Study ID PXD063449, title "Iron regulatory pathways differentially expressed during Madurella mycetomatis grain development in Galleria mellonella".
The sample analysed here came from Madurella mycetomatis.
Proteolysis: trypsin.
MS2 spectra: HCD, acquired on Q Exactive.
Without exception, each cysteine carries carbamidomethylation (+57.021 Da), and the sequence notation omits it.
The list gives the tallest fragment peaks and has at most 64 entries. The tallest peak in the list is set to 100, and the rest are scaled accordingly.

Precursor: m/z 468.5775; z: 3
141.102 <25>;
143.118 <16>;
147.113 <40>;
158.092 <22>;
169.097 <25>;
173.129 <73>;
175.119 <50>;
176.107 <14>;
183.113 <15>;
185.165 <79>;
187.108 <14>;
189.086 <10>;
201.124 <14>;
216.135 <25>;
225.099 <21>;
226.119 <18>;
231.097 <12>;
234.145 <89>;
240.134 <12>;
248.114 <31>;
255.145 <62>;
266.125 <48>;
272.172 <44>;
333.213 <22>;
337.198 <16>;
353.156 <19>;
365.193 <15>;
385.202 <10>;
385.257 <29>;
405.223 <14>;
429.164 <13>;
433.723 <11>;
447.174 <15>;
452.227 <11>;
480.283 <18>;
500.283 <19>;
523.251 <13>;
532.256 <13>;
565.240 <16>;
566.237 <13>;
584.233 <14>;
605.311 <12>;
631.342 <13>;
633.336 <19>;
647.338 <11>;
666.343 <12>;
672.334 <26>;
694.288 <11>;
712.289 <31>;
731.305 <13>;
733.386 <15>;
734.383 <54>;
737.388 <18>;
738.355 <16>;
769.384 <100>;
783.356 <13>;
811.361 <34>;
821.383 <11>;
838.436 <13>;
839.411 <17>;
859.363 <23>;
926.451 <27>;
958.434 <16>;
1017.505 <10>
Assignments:
147.113  y1
185.165  a2
216.135  y2-H2O
234.145  y2
266.125  int GAH
333.213  y3
353.156  int GAHS
365.193  int VGAH
447.174  int STEE
480.283  y4
523.251  y9-H2O^2
532.256  y9^2
738.355  y6
839.411  y7
926.451  y8
Proposed peptide: IVGAHSTEEFVSK
Match probability: 0.99
Modified residues: none; Molecular formula: C62H98N16O21; Error: +1.0 ppm; Intensity explained: 29%; Neutral mass: 1402.711 Da; Termini: one end was not made by the enzyme; Order taken from the database: I1-A4